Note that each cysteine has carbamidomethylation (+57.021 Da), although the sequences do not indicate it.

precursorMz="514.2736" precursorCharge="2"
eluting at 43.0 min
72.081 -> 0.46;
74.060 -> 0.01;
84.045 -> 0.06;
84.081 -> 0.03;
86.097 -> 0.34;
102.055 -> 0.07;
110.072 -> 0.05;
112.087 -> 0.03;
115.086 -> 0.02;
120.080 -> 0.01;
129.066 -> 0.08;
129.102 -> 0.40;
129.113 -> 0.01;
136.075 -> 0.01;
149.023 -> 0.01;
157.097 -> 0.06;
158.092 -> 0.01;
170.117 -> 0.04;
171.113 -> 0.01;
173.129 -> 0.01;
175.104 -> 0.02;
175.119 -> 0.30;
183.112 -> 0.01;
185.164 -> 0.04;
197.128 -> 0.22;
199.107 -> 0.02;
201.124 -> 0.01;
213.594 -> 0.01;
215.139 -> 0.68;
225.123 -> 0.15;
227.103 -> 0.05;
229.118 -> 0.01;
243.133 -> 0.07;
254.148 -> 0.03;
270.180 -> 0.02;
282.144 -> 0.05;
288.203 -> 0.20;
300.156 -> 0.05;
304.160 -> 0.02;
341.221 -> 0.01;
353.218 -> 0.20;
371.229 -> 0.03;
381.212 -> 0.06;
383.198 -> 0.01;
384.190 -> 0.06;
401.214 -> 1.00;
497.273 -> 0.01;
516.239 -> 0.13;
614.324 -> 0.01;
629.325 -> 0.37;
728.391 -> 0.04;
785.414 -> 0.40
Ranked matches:
#1 EIGVLDPER (confident, 99%)
Molecular formula: C44H74N12O16 | Mass error: -1.9 ppm | Bond coverage: 7 of 8 | Observed mass: 1026.533 Da
Annotation: 175.119 (y1); 304.160 (y2); 401.214 (y3); 516.239 (y4); 629.325 (y5); 728.391 (y6); 785.414 (y7); 243.133 (b2); 300.156 (b3); 158.092 (y1-NH3); 383.198 (y3-H2O); 384.190 (y3-NH3); 225.123 (b2-H2O); 282.144 (b3-H2O); 381.212 (b4-H2O); 102.055 (a1); 215.139 (a2); 129.102 (int GV-CO); 157.097 (int GV); 171.113 (int IG); 199.107 (int PE-CO); 201.124 (int LD-CO); 227.103 (int PE); 229.118 (int LD); 270.180 (int IGV); 72.081 (V immonium); 84.045 (E-H2O immonium); 86.097 (L/I immonium); 112.087 (R-NH3 immonium); 129.113 (R immonium)

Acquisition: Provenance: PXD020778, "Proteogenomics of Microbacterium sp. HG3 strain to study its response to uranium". Species sampled: Microbacterium sp. Sample conditions: strain: HG3. The sample was digested using trypsin. Mass spectrometer: Q Exactive HF.